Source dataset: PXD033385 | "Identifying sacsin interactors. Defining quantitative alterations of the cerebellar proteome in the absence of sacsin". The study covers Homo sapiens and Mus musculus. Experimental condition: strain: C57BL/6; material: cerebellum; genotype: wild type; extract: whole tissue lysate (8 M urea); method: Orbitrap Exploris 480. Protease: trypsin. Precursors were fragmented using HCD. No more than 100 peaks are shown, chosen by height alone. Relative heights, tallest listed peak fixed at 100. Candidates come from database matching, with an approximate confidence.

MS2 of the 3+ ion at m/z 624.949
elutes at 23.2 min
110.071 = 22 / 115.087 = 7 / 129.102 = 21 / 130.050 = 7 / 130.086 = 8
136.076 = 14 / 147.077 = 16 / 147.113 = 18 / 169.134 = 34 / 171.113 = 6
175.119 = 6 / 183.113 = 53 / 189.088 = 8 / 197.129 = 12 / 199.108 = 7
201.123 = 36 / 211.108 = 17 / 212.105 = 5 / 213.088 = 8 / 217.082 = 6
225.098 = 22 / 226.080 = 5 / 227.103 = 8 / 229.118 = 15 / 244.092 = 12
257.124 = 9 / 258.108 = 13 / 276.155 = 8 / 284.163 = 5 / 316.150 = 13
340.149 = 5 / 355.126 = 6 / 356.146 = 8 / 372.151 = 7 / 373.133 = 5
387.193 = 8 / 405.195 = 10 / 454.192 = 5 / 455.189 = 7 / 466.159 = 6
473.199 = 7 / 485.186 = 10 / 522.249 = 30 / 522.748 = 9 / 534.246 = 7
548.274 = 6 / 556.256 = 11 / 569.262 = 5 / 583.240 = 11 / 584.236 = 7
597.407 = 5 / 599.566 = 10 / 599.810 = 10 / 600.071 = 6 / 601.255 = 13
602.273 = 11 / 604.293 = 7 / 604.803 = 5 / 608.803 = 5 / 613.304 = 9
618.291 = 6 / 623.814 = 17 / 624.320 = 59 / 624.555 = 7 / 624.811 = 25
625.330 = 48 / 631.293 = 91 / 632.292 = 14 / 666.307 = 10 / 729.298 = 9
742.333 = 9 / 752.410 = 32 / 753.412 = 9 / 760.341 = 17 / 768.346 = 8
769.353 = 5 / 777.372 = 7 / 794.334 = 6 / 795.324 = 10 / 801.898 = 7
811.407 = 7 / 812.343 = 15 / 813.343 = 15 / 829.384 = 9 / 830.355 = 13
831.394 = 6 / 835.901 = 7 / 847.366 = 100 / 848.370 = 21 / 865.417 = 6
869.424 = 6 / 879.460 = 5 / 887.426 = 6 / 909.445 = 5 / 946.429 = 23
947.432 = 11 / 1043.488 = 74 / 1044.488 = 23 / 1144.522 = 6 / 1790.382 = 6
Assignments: 147.11 y1 | 276.16 y2 | 405.20 y3 | 534.25 y4 | 631.29 y5 | 316.15 y5 2+ | 760.34 y6 | 847.37 y7 | 946.43 y8 | 1043.49 y9 | 522.25 y9 2+ | 1144.52 y10 | 229.12 b2 | 601.26 b5 | 729.30 b6 | 830.36 b7 | 129.10 y1-H2O | 130.09 y1-NH3 | 387.19 y3-H2O | 742.33 y6-H2O | 372.15 y6-NH3 2+ | 211.11 b2-H2O | 340.15 b3-H2O | 454.19 b4-H2O | 583.24 b5-H2O | 812.34 b7-H2O | 201.12 a2 | 169.13 internal-PV-CO | 171.11 internal-TP-CO | 189.09 internal-SE-CO | 197.13 internal-PV | 199.11 internal-TP | 217.08 internal-SE | 226.08 internal-EN-H2O | 227.10 internal-EP | 244.09 internal-EN | 258.11 internal-EQ | 284.16 internal-PVS | 355.13 internal-ENE-H2O | 356.15 internal-EPE | 373.13 internal-ENE | 473.20 internal-NEQT | 485.19 internal-EPEE | 522.75 y9 2+ M+1 | 632.29 y5 M+1 | 813.34 b7-H2O M+1 | 848.37 y7 M+1 | 947.43 y8 M+1 | 1044.49 y9 M+1
Ranking:
1) EVENEQTPVSEPEEEK | high, 99%
PTMs: none
Theoretical neutral mass: 1871.8272 Da
Share of listed intensity explained: 58%
Bonds covered: 12 of 15
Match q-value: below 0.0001
Organism: Mus musculus
Observed mass: 1871.825 Da
Residues the ladder does not order: E1-V2, E3-E5